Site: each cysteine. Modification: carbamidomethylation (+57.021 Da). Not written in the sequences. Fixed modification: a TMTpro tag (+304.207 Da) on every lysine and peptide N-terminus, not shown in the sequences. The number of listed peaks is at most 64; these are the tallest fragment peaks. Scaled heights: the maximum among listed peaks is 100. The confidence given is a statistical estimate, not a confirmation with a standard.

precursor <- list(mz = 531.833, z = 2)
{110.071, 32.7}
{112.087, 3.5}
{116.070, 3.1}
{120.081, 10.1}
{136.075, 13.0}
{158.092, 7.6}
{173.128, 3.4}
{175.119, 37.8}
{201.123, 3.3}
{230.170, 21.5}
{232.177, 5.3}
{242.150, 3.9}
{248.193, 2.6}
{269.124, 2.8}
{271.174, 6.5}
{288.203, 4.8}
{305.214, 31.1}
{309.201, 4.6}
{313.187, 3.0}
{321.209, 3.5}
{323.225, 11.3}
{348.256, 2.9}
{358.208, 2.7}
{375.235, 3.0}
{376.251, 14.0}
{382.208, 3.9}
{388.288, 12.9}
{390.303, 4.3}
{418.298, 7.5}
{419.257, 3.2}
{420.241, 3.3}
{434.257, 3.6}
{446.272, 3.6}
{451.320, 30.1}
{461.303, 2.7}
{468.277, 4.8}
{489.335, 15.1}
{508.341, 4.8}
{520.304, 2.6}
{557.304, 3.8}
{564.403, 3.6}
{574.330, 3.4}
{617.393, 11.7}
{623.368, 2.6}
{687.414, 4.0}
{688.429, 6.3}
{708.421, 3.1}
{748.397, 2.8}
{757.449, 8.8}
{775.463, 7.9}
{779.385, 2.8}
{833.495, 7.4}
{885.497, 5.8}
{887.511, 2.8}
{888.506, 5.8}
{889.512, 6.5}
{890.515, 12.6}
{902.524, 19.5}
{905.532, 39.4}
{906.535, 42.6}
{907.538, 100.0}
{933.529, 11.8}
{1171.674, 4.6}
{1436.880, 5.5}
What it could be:
  ALQASLR (prob. 0.90)
  AIQASIR (prob. 0.05)
Mass alone cannot separate the I and L versions.
Molecular formula: C40[13C]7H84N12[15N]2O13 | Bonds covered: 6 of 6 | Measured neutral mass: 1061.651 Da
Peak labels (first sequence):
| m/z | ion |
|---|---|
| 112.087 | immonium R-NH3 |
| 158.092 | y1-NH3+ |
| 175.119 | y1+ |
| 271.174 | y2-NH3+ |
| 288.203 | y2+ |
| 305.214 | cleaved tag |
| 313.187 | internal LQA |
| 348.256 | a1+ |
| 358.208 | y3-NH3+ |
| 375.235 | y3+ |
| 376.251 | b1+ |
| 446.272 | y4+ |
| 489.335 | b2+ |
| 557.304 | y5-NH3+ |
| 574.330 | y5+ |
| 617.393 | b3+ |
| 687.414 | y6+ |
| 688.429 | b4+ |
| 757.449 | b5-H2O+ |
| 775.463 | b5+ |

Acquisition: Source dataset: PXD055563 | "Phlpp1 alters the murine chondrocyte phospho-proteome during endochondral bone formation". Organism: Mus musculus. Proteolysis: trypsin. Note that the instrument was Orbitrap Fusion Lumos.